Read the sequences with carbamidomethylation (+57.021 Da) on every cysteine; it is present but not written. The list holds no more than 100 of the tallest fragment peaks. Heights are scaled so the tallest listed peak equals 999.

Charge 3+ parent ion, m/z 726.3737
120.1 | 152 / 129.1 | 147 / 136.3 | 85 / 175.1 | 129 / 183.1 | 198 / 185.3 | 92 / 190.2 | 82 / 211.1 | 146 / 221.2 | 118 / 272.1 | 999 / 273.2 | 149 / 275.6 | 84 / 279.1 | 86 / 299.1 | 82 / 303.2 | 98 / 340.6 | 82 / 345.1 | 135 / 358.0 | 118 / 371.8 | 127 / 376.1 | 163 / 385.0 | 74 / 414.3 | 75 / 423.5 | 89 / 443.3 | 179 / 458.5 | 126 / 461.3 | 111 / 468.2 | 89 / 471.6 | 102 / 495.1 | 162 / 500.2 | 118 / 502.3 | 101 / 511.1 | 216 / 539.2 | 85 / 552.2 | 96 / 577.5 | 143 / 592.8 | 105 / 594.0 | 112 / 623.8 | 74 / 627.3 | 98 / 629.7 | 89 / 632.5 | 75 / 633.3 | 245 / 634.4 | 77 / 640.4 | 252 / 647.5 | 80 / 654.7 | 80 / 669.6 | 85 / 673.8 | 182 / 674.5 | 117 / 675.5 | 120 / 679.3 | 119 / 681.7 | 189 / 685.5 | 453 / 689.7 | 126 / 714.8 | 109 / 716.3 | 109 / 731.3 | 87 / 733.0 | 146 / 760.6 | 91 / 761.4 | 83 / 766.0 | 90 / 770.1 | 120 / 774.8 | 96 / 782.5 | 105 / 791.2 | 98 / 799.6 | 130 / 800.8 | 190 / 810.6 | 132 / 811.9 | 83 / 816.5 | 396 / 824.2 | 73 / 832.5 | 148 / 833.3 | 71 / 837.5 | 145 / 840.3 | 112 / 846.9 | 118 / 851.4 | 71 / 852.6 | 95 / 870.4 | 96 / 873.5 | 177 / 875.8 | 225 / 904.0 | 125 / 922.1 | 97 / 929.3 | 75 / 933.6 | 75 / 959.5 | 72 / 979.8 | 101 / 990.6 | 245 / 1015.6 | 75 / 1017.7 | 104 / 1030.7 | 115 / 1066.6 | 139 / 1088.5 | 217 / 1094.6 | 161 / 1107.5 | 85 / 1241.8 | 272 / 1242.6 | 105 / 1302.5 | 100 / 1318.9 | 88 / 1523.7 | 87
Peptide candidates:
  KEVATCAISGAVGTFANIDPR | 0.99
Molecular formula: C93H153N27O31S; Mass error: +2.1 ppm; Precursor neutral mass: 2176.099 Da; Stretches of unproven order: K1-A4, T5-A7, S9-G10, I18-D19
Fragment ions: 175.1 y1, 272.1 y2, 500.2 y4, 685.5 y6, 832.5 y7, 933.6 y8, 990.6 y9, 875.8 y17^2+, 760.6 b7, 873.5 b8, 1017.7 b10, 1088.5 b11, 673.8 b14^2+, 782.5 b16^2+, 120.1 imm(F), 833.3 y7 13C

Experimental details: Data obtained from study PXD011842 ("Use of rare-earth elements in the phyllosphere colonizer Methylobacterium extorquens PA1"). The biological material was derived from Methylorubrum extorquens PA1. Recorded for this sample: strain: PA1; material: bacterial cells. Protease: trypsin. The instrument in this experiment was Orbitrap Fusion; ions were fragmented by HCD. Fragments were measured at unit resolution, so match them within 0.5 m/z.